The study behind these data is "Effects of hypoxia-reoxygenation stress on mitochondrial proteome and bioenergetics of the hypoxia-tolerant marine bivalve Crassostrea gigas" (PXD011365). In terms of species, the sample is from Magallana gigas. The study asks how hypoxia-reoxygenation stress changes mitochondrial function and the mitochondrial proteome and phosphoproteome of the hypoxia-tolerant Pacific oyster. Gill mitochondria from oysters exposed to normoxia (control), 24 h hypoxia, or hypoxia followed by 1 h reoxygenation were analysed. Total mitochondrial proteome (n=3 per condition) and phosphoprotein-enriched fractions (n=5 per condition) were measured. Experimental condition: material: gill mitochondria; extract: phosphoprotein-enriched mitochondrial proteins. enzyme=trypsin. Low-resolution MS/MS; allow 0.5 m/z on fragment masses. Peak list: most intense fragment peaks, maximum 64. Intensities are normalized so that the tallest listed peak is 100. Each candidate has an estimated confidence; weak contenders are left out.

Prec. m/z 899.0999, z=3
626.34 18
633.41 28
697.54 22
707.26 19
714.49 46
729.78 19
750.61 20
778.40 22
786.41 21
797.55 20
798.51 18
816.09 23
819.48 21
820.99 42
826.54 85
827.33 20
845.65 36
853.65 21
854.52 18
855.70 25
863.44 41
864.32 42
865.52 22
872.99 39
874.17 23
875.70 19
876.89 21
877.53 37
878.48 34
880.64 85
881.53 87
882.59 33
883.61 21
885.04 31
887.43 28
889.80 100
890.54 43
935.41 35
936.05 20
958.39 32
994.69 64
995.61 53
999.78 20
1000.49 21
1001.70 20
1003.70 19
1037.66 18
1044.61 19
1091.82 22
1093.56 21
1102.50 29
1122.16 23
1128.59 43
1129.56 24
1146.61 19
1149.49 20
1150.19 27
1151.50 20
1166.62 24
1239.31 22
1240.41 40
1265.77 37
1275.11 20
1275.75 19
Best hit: AEPGSALAEYINTINNC(cam)YPEEIVK, 90%
Modified residues: carbamidomethylation on C17
Elemental formula: C118H183N29O41S
Calculated monoisotopic mass: 2694.2847 Da
Measured neutral mass: 2694.278 Da
Order taken from the database: A1-L7, A8-E9, Y10-I11, N12-I14, P19-V23
Fragment assignments: 714.49 -> y6+, 877.53 -> y7+, 1037.66 -> y8+, 1151.50 -> y9+, 1265.77 -> y10+, 797.55 -> y13++, 935.41 -> y15++, 626.34 -> b7+, 826.54 -> b9+, 1102.50 -> b11+, 1275.11 -> b23++, 820.99 -> b16-H2O++, 697.54 -> b8+ or y6-NH3+